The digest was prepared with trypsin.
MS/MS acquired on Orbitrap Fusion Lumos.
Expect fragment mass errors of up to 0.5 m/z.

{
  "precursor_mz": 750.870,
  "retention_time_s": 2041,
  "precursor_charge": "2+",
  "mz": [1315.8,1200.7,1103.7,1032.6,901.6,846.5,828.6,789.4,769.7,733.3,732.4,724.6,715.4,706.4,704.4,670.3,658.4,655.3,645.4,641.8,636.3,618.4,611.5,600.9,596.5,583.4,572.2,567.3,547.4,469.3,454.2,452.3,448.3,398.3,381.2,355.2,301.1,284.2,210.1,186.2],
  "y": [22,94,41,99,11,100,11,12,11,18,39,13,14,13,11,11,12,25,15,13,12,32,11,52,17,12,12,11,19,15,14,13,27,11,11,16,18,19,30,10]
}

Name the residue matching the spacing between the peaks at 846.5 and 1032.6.
A residue mass of 186.1, that of tryptophan (W), matches the observed gap of 186.1.

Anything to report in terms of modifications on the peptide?
No, none to report.

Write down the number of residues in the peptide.
Its length is 14 residues.

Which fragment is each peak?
[(448.3, "y(4)+"), (547.4, "y(5)+"), (618.4, "y(6)+"), (846.5, "y(8)+"), (1032.6, "y(9)+"), (1103.7, "y(10)+"), (1200.7, "y(11)+"), (600.9, "y(11)++"), (1315.8, "y(12)+"), (658.4, "y(12)++"), (715.4, "y(13)++"), (186.2, "b(2)+"), (301.1, "b(3)+"), (398.3, "b(4)+"), (469.3, "b(5)+"), (655.3, "b(6)+"), (284.2, "b(3)-NH3+"), (381.2, "b(4)-NH3+"), (452.3, "b(5)-NH3+")]

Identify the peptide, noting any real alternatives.
ANDPAWVEAVTEAK
Match confidence: near certain, 99%

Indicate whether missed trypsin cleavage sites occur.
No site was missed.